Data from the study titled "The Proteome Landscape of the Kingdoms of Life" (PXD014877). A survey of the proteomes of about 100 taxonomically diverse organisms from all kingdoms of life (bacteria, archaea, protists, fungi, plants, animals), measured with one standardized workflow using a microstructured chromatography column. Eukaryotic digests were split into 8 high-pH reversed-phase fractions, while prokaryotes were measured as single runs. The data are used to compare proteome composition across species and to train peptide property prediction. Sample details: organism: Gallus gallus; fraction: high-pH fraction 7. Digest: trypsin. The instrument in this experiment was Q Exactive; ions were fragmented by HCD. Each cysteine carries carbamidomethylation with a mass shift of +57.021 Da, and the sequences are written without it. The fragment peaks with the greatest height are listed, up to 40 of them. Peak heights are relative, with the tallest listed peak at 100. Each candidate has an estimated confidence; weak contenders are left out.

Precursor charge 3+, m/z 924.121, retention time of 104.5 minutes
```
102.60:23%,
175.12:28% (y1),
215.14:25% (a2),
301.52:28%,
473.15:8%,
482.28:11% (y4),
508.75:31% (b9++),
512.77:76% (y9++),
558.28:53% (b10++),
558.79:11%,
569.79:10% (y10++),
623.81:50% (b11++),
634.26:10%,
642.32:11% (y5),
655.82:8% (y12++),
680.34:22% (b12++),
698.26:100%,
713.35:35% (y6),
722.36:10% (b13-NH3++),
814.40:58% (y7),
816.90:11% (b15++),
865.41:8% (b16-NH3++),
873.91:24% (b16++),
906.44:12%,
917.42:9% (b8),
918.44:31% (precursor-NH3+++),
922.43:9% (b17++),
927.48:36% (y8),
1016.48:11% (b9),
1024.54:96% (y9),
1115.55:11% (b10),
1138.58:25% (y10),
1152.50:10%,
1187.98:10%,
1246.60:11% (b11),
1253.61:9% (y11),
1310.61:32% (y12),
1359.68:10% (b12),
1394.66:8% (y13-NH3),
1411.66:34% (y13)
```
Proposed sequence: EIQNASHHVVMITGDNPLTACHVAR
Confidence: high
Intensity explained: 79%; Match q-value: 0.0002; Observed mass: 2769.341 Da